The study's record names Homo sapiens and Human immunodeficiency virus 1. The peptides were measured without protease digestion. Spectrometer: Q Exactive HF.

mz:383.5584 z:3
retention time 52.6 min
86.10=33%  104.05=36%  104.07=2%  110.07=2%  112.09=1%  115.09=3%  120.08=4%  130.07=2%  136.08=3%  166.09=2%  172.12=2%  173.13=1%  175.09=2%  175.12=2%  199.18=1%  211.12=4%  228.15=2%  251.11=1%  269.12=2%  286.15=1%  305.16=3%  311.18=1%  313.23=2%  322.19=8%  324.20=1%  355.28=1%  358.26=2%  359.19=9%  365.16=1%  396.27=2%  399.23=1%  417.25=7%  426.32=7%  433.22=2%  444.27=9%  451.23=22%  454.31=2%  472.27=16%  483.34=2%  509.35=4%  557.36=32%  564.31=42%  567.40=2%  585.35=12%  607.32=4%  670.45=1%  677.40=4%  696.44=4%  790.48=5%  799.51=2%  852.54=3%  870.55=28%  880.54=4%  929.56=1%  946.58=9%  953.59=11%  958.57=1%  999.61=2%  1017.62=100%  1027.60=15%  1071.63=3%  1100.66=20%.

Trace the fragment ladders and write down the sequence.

The precursor sits at m/z 383.5584 with charge 3+, so the neutral mass is 1147.653 Da.

With water plus a proton (19.018) as the starting point, the y ladder from the C-terminus reads:
y1 166.09: +147.07 = F
y2 322.19: +156.10 = R
y3 451.23: +129.04 = E
y4 564.31: +113.08 = L/I
y5 677.40: +113.09 = L/I
y6 790.48: +113.08 = L/I
y7 946.58: +156.10 = R
y8 1017.62: +71.04 = A
Last y ion to whole peptide (MH+): 131.04 = M

We read the b series from the N-terminus, starting from a proton (1.007):
b? 359.19: +358.18 = a stretch of undetermined residues
b? 472.27: +113.08 = L/I
b? 585.35: +113.08 = L/I

The matched peptide reads MARLILERF and has a calculated mass of 1147.654 Da. The mass differences alone cannot distinguish L from I.

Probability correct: 99%
Ions assigned:
imm. L/I	86.10
imm. M	104.05
imm. R-NH3	112.09
imm. F	120.08
y1	166.09
a2	175.09
internal AR	228.15
internal ER	286.15
y2-NH3	305.16
y2	322.19
b3	359.19
internal LER	399.23
y3-H2O	433.22
a4	444.27
y3	451.23
internal ARLI	454.31
b4	472.27
a5	557.36
y4	564.31
b5	585.35
y5	677.40
y6	790.48
y7-NH3	929.56
y7	946.58
y8-H2O	999.61
y8	1017.62